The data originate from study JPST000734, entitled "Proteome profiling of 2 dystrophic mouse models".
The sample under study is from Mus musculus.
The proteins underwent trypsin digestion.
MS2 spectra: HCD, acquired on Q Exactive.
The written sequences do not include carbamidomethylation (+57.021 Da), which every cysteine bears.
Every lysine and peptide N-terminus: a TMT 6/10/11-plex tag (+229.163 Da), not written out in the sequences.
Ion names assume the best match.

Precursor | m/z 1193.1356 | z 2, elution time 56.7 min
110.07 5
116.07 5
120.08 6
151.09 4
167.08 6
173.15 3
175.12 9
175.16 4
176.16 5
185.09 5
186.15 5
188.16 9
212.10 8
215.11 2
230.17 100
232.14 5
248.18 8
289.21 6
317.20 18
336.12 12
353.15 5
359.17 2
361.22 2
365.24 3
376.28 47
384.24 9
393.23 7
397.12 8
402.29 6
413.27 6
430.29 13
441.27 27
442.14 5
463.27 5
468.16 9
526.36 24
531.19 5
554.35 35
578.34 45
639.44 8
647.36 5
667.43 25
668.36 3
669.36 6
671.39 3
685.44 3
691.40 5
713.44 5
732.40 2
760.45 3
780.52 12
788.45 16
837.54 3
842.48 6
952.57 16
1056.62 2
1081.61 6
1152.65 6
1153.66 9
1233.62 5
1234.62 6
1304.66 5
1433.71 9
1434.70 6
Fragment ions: 175.12 is y1, 232.14 is y2, 732.40 is y7, 1233.62 is y11, 1304.66 is y12, 1433.71 is y13, 384.24 is b2, 441.27 is b3, 554.35 is b4, 667.43 is b5, 780.52 is b6, 837.54 is b7, 952.57 is b8, 1081.61 is b9, 1152.65 is b10, 215.11 is y2-NH3, 413.27 is a3, 526.36 is a4, 639.44 is a5, 359.17 is int. PNF, 120.08 is imm. F, 230.17 is intact tag, 1234.62 is y11 13C
Rank 1: PGGLLLGDEAPNFE[+14.0157]ANTTIGR [fairly high, 85%]
Modifications: methylation on E14; Molecular formula: C102[13C]4H170N27[15N]O34; Precursor mass error: +1.2 ppm; Explained intensity: 50%; Backbone bonds with an ion: 12 of 20; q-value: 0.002; Protein: Peroxiredoxin-6 (Prdx6, O08709); Position in protein: 2-22; Organism: Mus musculus; Precursor neutral mass: 2384.257 Da; Order taken from the database: P1-G2, P11-E14, A15-I19